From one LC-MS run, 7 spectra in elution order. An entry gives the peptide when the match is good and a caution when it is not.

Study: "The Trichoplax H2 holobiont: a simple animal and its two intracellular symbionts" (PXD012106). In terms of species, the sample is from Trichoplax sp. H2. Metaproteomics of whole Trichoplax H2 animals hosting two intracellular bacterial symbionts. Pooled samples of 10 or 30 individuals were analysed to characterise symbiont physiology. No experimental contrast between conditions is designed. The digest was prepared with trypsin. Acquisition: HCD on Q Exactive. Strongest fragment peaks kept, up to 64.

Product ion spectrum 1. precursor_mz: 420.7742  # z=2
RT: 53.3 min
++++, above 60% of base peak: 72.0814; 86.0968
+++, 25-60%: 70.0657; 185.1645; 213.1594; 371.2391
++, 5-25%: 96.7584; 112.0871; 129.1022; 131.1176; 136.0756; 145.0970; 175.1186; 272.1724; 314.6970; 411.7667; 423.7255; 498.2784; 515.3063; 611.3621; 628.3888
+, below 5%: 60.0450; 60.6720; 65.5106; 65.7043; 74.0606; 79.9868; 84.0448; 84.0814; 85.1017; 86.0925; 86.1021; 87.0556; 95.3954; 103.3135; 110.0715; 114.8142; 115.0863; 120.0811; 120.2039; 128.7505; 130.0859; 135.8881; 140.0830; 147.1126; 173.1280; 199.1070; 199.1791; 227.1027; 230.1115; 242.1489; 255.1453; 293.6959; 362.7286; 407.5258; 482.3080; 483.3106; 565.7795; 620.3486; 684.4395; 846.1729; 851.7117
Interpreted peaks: {"y1 +R": 175.1186, "y2 +P": 272.1724, "y4 +SR": 515.3063, "y5 +L": 628.3888, "y5²⁺": 314.6970, "y6²⁺ +L": 371.2391, "b2 +VL": 213.1594, "y2-NH3": 255.1453, "y4-NH3": 498.2784, "y5-NH3": 611.3621, "y6-NH3²⁺": 362.7286, "a2": 185.1645, "prec-H2O²⁺": 411.7667, "Imm-S": 60.0450, "Imm-P": 70.0657, "Imm-V": 72.0814, "Imm-L/I": 86.0968, "Imm-R-NH3": 112.0871}
First choice: VLLSRPR (prob. 70%); none of these (prob. 30%)

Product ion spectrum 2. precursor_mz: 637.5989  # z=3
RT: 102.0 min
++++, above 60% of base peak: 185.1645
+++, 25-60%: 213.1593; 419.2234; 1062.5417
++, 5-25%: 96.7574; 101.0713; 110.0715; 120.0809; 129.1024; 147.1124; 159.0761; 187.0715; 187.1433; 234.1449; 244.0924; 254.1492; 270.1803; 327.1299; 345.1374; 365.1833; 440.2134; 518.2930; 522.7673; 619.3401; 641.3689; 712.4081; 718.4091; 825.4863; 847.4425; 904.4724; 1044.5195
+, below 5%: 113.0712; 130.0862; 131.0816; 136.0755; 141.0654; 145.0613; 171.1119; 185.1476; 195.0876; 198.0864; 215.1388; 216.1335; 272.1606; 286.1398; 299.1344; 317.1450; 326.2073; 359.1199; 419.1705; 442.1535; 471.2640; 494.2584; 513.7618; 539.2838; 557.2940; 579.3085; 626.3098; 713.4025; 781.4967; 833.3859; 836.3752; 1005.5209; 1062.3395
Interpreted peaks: {"y1 +K": 147.1124, "y2 +S": 234.1449, "y3 +M": 365.1833, "y7": 836.3752, "b2 +GS": 145.0613, "b4 +C(+57.02)H": 442.1535, "y1-H2O": 129.1024, "y1-NH3": 130.0862, "y2-H2O": 216.1335, "Imm-Q": 101.0713, "Imm-H": 110.0715, "Imm-F": 120.0809}
First choice: GSC(+57.02)HPC(+57.02)QTFDNEIMSK (prob. 90%)
Probably co-isolated: VLGTGEVTVGQSK (2+), giving b2 213.1593, b3 270.1803, y4 419.2234, y5 518.2930, b6 557.2940, y6 619.3401, y7 718.4091, y9 904.4724, y10 1005.5209, y11 1062.5417

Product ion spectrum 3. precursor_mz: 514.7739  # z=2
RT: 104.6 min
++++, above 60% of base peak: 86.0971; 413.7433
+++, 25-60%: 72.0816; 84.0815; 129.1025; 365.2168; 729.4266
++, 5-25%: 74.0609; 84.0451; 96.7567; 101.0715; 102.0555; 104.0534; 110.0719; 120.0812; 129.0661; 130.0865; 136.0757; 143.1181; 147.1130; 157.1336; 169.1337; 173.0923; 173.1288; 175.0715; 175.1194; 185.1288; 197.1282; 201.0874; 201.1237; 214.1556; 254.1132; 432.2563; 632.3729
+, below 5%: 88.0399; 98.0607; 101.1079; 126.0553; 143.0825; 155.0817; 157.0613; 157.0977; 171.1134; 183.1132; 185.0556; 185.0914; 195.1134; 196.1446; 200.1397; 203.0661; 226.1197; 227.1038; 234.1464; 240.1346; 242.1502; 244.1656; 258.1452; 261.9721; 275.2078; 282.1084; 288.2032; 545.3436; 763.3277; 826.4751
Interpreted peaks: {"y1 +R": 175.1194, "y4 +SVA": 432.2563, "y5 +I": 545.3436, "y6 +S": 632.3729, "y7 +P": 729.4266, "y7²⁺": 365.2168, "y8 +P": 826.4751, "y8²⁺": 413.7433, "b2 +DS": 203.0661, "b2-H2O": 185.0556, "b3-H2O": 282.1084, "a1": 88.0399, "a2": 175.0715, "int(VA-CO)": 143.1181, "int(SP-CO)": 157.0977, "int(VA)": 171.1134, "int(SI-CO)": 173.1288, "int(SI-H2O)": 183.1132, "int(SP)": 185.0914, "int(PP)": 195.1134, "int(SI)": 201.1237, "int(SVA-H2O)": 240.1346, "int(SVA)": 258.1452, "Imm-V": 72.0816, "Imm-L/I": 86.0971}
First choice: DSPPSISVAR (prob. 85%); none of these (prob. 15%)

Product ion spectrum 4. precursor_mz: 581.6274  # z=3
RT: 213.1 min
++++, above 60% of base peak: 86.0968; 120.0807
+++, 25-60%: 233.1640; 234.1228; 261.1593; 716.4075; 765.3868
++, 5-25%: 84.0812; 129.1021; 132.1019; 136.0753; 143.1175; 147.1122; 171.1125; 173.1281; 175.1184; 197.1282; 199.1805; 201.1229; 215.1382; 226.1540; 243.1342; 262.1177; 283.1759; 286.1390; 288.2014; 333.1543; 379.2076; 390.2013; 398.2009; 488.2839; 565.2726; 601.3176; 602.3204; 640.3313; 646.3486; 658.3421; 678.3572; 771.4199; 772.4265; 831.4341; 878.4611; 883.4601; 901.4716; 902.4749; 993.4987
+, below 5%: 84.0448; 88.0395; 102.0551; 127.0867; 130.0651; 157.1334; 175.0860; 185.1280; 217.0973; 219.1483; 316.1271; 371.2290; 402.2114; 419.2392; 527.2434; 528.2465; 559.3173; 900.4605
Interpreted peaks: {"y1 +K": 147.1122, "y2 +N": 261.1593, "y5 +LGG": 488.2839, "y6 +N": 602.3204, "y7 +Y": 765.3868, "y8 +L": 878.4611, "y1-H2O": 129.1021, "int(GGF)": 262.1177, "int(AGGF)": 333.1543, "Imm-K-NH3": 84.0812, "Imm-L/I": 86.0968, "Imm-F": 120.0807, "Imm-Y": 136.0753}
First choice: SGAGGFGSRSLYNLGGNK picked at isotope +1 (prob. 35%); KPGYLVRMQFM(+15.99)DNK (prob. 15%); KPGYLVRM(+15.99)QFMDNK (prob. 5%); none of these (prob. 45%)
Probably co-isolated: VADISLADFGR (2+), giving b2 171.1125, y1 175.1184, b3 286.1390, y3 379.2076, y5 565.2726, y6 678.3572, y9 993.4987

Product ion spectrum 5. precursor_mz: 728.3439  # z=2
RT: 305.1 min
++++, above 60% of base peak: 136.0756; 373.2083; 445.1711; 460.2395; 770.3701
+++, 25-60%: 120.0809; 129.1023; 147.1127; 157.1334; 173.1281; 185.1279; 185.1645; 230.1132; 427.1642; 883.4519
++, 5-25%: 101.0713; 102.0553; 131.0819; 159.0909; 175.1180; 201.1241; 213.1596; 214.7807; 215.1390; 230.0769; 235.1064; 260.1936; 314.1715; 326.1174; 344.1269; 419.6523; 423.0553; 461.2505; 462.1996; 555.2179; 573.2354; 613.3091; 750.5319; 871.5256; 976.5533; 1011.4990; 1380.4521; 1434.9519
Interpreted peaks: no assignments
First choice: unassigned

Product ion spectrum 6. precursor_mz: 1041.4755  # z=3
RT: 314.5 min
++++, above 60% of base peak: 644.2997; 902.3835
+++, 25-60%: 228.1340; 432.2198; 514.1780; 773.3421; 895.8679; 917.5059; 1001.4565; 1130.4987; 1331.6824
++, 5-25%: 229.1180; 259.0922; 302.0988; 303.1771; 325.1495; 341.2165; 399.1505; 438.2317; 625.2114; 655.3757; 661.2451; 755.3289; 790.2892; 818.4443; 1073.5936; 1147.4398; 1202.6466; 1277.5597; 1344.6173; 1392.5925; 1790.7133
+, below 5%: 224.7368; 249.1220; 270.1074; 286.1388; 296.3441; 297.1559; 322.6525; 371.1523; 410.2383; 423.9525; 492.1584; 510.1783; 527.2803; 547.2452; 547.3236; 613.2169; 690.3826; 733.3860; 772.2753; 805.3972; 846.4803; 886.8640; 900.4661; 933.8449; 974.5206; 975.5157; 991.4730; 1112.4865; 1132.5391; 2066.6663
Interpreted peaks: no assignments
First choice: unidentified

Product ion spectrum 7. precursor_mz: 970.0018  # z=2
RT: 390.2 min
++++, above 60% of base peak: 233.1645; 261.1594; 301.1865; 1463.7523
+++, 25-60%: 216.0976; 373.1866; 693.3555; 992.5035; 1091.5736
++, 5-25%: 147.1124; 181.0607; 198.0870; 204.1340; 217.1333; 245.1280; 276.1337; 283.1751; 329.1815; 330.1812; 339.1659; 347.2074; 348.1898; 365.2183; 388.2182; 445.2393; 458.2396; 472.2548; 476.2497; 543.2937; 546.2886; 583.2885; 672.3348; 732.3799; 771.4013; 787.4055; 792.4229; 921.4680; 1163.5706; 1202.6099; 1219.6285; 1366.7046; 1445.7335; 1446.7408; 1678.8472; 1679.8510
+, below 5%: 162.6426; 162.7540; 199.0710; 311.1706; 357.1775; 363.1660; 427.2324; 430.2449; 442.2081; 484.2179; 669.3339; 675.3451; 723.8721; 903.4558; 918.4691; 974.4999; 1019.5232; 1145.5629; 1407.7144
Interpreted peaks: no assignments
First choice: unidentified